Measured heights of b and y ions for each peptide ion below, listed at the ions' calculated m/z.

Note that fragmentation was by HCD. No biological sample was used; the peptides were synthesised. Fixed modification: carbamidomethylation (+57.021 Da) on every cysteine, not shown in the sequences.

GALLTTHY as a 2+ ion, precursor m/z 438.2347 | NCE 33
129.066: 170 [b2]
182.081: 210 [y1]
242.150: 410 [b3]
319.140: 999 [y2]
420.188: 340 [y3]
521.235: 729 [y4]
634.320: 639 [y5]
747.404: 140 [y6]

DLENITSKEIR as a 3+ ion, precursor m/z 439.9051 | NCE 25
175.119: 20 [y1]
229.118: 140 [b2]
288.203: 90 [y2]
316.690: 30 [y5^2]
367.214: 80 [y6^2]
417.246: 30 [y3]
423.756: 60 [y7^2]
480.777: 250 [y8^2]
545.299: 999 [y9^2]
601.841: 30 [y10^2]
632.373: 70 [y5]
733.420: 120 [y6]
846.504: 20 [y7]

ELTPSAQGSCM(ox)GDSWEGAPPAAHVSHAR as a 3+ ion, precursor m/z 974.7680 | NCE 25
243.134: 239 [b2]
344.182: 239 [b3]
389.209: 22 [y7^2]
470.247: 22 [y4]
473.254: 43 [y9^2]
521.781: 999 [y10^2]
585.810: 109 [y12^2]
599.304: 43 [b6]
727.362: 43 [b7]
786.887: 65 [y15^2]
945.501: 109 [y9]
1042.554: 391 [y10]
1098.471: 412 [y21^2]
1162.500: 130 [y22^2]
1170.613: 43 [y12]
1198.019: 43 [y23^2]
1241.535: 65 [y24^2]
1290.061: 543 [y25^2]
1340.585: 65 [y26^2]

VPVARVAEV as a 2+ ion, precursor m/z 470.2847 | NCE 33
118.086: 140 [y1]
197.128: 250 [b2]
247.129: 20 [y2]
262.171: 20 [b5^2]
411.745: 40 [b8^2]
420.751: 719 [y8^2]
523.335: 50 [b5]
573.336: 60 [y5]
644.373: 949 [y6]
693.441: 30 [b7]
743.441: 999 [y7]
822.483: 60 [b8]
840.494: 609 [y8]

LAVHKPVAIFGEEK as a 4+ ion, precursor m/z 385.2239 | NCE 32
147.113: 220 [y1]
185.128: 250 [b2]
231.613: 20 [y4^2]
276.155: 410 [y2]
284.197: 20 [b3]
305.148: 100 [y5^2]
373.240: 60 [b7^2]
405.198: 70 [y3]
408.758: 220 [b8^2]
421.256: 140 [b4]
462.219: 999 [y4]
465.300: 60 [b9^2]
549.351: 130 [b5]
609.288: 360 [y5]
646.404: 50 [b6]
722.372: 10 [y6]
745.472: 90 [b7]
793.409: 10 [y7]
816.509: 180 [b8]

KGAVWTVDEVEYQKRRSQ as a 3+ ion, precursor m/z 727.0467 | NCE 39
147.076: 482 [y1]
186.124: 196 [b2]
234.108: 54 [y2]
257.161: 410 [b3]
356.229: 357 [b4]
390.210: 214 [y3]
483.267: 357 [y7^2]
542.309: 54 [b5]
546.311: 54 [y4]
597.323: 339 [y9^2]
643.356: 54 [b6]
661.844: 999 [y10^2]
674.406: 36 [y5]
719.358: 196 [y11^2]
768.892: 268 [y12^2]
819.416: 642 [y13^2]
857.452: 36 [b8]
912.455: 713 [y14^2]
961.990: 250 [y15^2]
965.528: 107 [y7]
997.508: 125 [y16^2]
1026.019: 303 [y17^2]

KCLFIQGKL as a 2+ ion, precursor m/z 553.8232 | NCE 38
132.102: 500 [y1]
260.197: 666 [y2]
289.133: 750 [b2]
317.218: 916 [y3]
402.217: 333 [b3]
445.277: 750 [y4]
549.285: 999 [b4]
558.361: 416 [y5]
662.369: 750 [b5]
705.429: 500 [y6]
818.513: 250 [y7]
978.544: 333 [y8]

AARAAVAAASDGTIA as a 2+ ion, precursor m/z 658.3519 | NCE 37
143.081: 130 [b2]
203.139: 350 [y2]
299.183: 70 [b3]
306.185: 130 [b7^2]
341.703: 420 [b8^2]
370.220: 60 [b4]
377.222: 170 [b9^2]
420.738: 100 [b10^2]
441.257: 110 [b5]
540.325: 300 [b6]
557.286: 40 [b13^2]
587.315: 80 [y13^2]
611.362: 639 [b7]
682.399: 999 [b8]
753.437: 709 [b9]
840.469: 270 [b10]
955.496: 569 [b11]
1012.517: 250 [b12]
1113.565: 350 [b13]

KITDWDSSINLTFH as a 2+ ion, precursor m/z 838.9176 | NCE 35
156.077: 999 [y1]
242.186: 100 [b2]
303.145: 410 [y2]
343.234: 70 [b3]
404.193: 200 [y3]
458.261: 130 [b4]
517.277: 80 [y4]
631.320: 130 [y5]
644.340: 30 [b5]
744.404: 30 [y6]
759.367: 60 [b6]
831.436: 40 [y7]
846.399: 20 [b7]
918.468: 80 [y8]
933.431: 50 [b8]
1033.495: 70 [y9]
1046.515: 50 [b9]
1160.558: 50 [b10]
1219.574: 50 [y10]
1273.642: 20 [b11]
1334.601: 20 [y11]
1435.649: 20 [y12]

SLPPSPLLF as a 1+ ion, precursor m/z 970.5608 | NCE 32
201.123: 30 [b2]
279.170: 60 [y2]
298.176: 50 [b3]
395.229: 40 [b4]
489.307: 160 [y4]
576.339: 20 [y5]
579.314: 10 [b6]
673.392: 60 [y6]
692.398: 20 [b7]
770.445: 999 [y7]
805.482: 10 [b8]

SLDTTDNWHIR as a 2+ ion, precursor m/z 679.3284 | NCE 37
175.119: 609 [y1]
201.123: 719 [b2]
288.203: 430 [y2]
316.150: 280 [b3]
363.196: 30 [y5^2]
417.198: 50 [b4]
425.262: 480 [y3]
471.233: 60 [y7^2]
611.341: 350 [y4]
725.384: 999 [y5]
840.411: 589 [y6]
941.459: 599 [y7]
1042.506: 529 [y8]
1157.533: 729 [y9]

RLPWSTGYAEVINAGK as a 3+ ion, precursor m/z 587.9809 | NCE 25
147.113: 81 [y1]
204.134: 81 [y2]
251.653: 16 [y5^2]
270.192: 97 [b2]
275.171: 97 [y3]
277.166: 32 [b4^2]
389.214: 306 [y4]
399.716: 48 [b7^2]
401.227: 97 [y8^2]
481.248: 226 [b8^2]
482.759: 113 [y9^2]
502.298: 628 [y5]
516.767: 193 [b9^2]
553.325: 210 [b4]
561.793: 48 [y11^2]
581.288: 226 [b10^2]
601.367: 741 [y6]
630.822: 129 [b11^2]
640.357: 226 [b5]
730.409: 999 [y7]
741.404: 258 [b6]
798.426: 693 [b7]
801.446: 902 [y8]
961.489: 451 [b8]
964.510: 226 [y9]
1021.531: 226 [y10]
1032.526: 161 [b9]
1161.569: 193 [b10]